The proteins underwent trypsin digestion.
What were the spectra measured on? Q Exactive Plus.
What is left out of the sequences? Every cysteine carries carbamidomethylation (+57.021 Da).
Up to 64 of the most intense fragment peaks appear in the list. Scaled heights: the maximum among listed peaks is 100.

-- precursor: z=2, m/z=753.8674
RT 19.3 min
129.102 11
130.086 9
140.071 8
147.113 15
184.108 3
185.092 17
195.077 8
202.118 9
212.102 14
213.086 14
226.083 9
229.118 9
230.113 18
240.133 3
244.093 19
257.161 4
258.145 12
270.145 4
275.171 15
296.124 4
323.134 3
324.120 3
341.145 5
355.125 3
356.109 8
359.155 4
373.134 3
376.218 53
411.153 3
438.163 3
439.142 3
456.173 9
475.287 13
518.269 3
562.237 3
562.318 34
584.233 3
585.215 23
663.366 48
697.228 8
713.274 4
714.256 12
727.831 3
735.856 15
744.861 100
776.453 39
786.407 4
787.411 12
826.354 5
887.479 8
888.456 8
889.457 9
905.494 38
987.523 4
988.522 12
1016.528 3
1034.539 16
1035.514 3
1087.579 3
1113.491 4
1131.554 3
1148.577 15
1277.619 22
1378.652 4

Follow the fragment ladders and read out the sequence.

With a charge of 2+, the precursor at m/z 753.8674 amounts to 1505.720 Da as a neutral molecule.

y series read C-terminus first; origin at water plus a proton (19.018):
y1 147.113: +128.095 = K
y2 275.171: +128.058 = Q
y3 376.218: +101.047 = T
y4 475.287: +99.069 = V
y5 562.318: +87.031 = S
y6 663.366: +101.048 = T
y7 776.453: +113.087 = L/I
y8 905.494: +129.041 = E
y9 1034.539: +129.045 = E
y10 1148.577: +114.038 = N
y11 1277.619: +129.042 = E
y12 1378.652: +101.033 = T
Whole peptide (MH+) minus the last y ion: 128.08 = Q

b series, N-terminal residue first, counted from a proton (1.007):
b2 230.113: +229.106 = maybe Q + T; order not shown
b3 359.155: +129.042 = E

QTENEELTSVTQK, calculated mass 1505.721 Da, is the peptide that was matched. Caveat: nothing in these steps tells L from I.

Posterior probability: 99%
Peak annotations:
  147.113 y1
  275.171 y2
  376.218 y3
  475.287 y4
  562.318 y5
  663.366 y6
  776.453 y7
  905.494 y8
  1034.539 y9
  1148.577 y10
  1277.619 y11
  1378.652 y12
  230.113 b2
  359.155 b3
  129.102 y1-H2O
  130.086 y1-NH3
  257.161 y2-H2O
  258.145 y2-NH3
  887.479 y8-H2O
  888.456 y8-NH3
  1016.528 y9-H2O
  1131.554 y10-NH3
  212.102 b2-H2O
  213.086 b2-NH3
  341.145 b3-H2O
  456.173 b4-NH3
  584.233 b5-H2O
  585.215 b5-NH3
  713.274 b6-H2O
  714.256 b6-NH3
  826.354 b7-H2O
  1113.491 b10-H2O
  202.118 a2
  744.861 p-H2O++
  226.083 internal EN-H2O
  244.093 internal EN
  355.125 internal ENE-H2O
  373.134 internal ENE
  889.457 y8-NH3 isotope